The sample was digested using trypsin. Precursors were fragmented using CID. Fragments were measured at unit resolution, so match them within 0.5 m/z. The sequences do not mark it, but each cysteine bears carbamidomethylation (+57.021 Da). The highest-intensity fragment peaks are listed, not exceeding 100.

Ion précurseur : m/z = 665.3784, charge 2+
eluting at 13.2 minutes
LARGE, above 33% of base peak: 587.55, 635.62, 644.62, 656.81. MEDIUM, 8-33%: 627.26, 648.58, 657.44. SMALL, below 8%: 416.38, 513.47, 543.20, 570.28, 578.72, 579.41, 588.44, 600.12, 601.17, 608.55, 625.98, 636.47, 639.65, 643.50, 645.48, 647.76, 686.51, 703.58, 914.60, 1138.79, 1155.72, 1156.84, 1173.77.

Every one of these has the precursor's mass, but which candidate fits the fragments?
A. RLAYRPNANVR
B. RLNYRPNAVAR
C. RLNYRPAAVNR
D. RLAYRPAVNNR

It is B, RLNYRPNAVAR. Matches (b and y ions) = 4 for A, 9 for B, 6 for C and 4 for D.

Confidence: 99%
Labelled peaks: y4 at 416.38, y6 at 627.26, y10 2+ at 587.55, b7 at 914.60, precursor-H2O 2+ at 656.81